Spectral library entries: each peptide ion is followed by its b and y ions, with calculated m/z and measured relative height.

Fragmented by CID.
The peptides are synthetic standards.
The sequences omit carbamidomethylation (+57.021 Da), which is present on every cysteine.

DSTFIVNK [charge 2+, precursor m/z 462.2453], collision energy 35
147.113 (5) <y1>
203.066 (23) <b2>
261.156 (38) <y2>
304.114 (15) <b3>
360.224 (74) <y3>
361.216 (36) <y6(2+)>
404.732 (15) <y7(2+)>
451.182 (15) <b4>
473.308 (77) <y4>
564.266 (38) <b5>
620.377 (100) <y5>
663.335 (41) <b6>
721.424 (82) <y6>
777.378 (10) <b7>

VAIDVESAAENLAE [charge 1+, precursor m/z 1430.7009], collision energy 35
714.367 (1) <b7>
717.341 (2) <y7>
785.404 (6) <b8>
804.373 (3) <y8>
856.441 (8) <b9>
933.416 (2) <y9>
985.484 (12) <b10>
1032.484 (1) <y10>
1099.527 (21) <b11>
1212.611 (100) <b12>
1260.595 (2) <y12>
1283.648 (44) <b13>

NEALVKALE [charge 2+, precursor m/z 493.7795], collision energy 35
148.060 (13) <y1>
244.093 (56) <b2>
261.145 (11) <y2>
280.176 (1) <y5(2+)>
315.130 (55) <b3>
328.192 (1) <b6(2+)>
332.182 (4) <y3>
336.718 (1) <y6(2+)>
363.711 (3) <b7(2+)>
372.237 (1) <y7(2+)>
420.253 (24) <b8(2+)>
428.214 (49) <b4>
436.758 (5) <y8(2+)>
460.277 (37) <y4>
527.282 (23) <b5>
559.345 (76) <y5>
655.377 (3) <b6>
672.429 (55) <y6>
726.414 (27) <b7>
743.466 (100) <y7>
839.499 (53) <b8>
872.509 (1) <y8>

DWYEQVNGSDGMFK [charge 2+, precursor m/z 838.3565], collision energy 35
294.181 (13) <y2>
302.114 (15) <b2>
425.222 (6) <y3>
465.177 (15) <b3>
477.721 (1) <y9(2+)>
482.243 (13) <y4>
541.750 (1) <y10(2+)>
594.219 (21) <b4>
597.270 (13) <y5>
684.302 (12) <y6>
687.803 (34) <y12(2+)>
722.278 (17) <b5>
741.324 (44) <y7>
780.843 (31) <y13(2+)>
821.346 (92) <b6>
855.367 (100) <y8>
935.389 (17) <b7>
954.435 (45) <y9>
992.411 (6) <b8>
1079.443 (7) <b9>
1082.494 (39) <y10>
1194.470 (13) <b10>
1211.536 (32) <y11>
1251.491 (2) <b11>
1374.599 (19) <y12>
1382.532 (16) <b12>
1529.600 (9) <b13>